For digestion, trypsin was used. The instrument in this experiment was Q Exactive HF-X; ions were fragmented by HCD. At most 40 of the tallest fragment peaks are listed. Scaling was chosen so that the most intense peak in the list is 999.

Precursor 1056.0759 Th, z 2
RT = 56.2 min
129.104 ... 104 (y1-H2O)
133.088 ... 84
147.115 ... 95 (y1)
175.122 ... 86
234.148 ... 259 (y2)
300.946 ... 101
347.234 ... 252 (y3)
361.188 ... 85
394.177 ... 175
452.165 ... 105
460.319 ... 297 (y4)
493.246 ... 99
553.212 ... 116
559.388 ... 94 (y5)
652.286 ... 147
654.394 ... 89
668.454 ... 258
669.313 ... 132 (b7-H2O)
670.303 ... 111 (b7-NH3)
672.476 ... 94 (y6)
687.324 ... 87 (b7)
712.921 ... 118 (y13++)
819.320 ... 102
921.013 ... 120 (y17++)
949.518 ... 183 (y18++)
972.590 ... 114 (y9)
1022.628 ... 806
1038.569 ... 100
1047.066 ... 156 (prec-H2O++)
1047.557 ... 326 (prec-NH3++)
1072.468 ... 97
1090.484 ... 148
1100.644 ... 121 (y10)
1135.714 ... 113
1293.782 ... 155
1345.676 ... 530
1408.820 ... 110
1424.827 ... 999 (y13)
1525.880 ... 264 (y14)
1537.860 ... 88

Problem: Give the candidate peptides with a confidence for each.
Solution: VNGPSMTPNLQNGELVLLSK
Posterior probability: 99%
Other contenders: nothing close